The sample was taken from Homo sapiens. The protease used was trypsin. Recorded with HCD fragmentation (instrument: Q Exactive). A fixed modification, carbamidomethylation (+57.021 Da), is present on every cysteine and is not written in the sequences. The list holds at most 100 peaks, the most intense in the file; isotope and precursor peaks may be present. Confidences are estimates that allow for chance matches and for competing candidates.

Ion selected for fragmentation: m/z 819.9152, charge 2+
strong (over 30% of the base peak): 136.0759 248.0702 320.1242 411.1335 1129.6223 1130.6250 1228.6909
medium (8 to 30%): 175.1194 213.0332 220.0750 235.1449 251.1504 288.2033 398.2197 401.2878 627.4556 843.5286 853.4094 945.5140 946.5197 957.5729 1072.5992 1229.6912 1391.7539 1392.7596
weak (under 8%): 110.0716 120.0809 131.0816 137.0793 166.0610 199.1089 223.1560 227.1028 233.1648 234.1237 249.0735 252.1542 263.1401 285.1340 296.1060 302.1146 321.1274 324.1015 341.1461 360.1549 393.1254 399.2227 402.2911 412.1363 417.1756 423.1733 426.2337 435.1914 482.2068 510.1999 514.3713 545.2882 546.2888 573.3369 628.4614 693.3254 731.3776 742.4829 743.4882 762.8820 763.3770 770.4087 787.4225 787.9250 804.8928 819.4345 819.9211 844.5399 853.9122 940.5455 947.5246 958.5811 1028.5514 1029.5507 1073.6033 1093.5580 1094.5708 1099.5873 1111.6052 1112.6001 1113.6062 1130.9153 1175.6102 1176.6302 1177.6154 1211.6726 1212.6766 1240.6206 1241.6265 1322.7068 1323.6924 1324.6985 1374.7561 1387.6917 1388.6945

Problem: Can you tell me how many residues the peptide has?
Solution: Residues: 14.

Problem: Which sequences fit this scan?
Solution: SCYVGDNTDLIILR
ID confidence: confident, 99%
Not ruled out: none close

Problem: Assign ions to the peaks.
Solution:
imm(Y): 136.0759
imm(Y) 13C: 137.0793
y1: 175.1194
a2: 220.0750
int YV-CO: 235.1449
b2: 248.0702
b2 13C: 249.0735
int YV: 263.1401
y2: 288.2033
int CY-CO: 296.1060
int CY: 324.1015
b3-H2O: 393.1254
y3: 401.2878
y3 13C: 402.2911
b3: 411.1335
b3 13C: 412.1363
int CYV: 423.1733
a4: 482.2068
b4: 510.1999
y4: 514.3713
y5: 627.4556
y5 13C: 628.4614
y6: 742.4829
y6 13C: 743.4882
y7: 843.5286
y8-NH3: 940.5455
y8: 957.5729
y8 13C: 958.5811
y9: 1072.5992
y9 13C: 1073.6033
y10-H2O: 1111.6052
y10-NH3: 1112.6001
y10-NH3 13C: 1113.6062
y10: 1129.6223
y10 13C: 1130.6250
y11-NH3: 1211.6726
y11-NH3 13C: 1212.6766
y11: 1228.6909
y11 13C: 1229.6912
y12: 1391.7539
y12 13C: 1392.7596

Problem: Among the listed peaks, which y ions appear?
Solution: y1, y2, y3, y4, y5, y6, y7, y8, y9, y10, y11 and y12.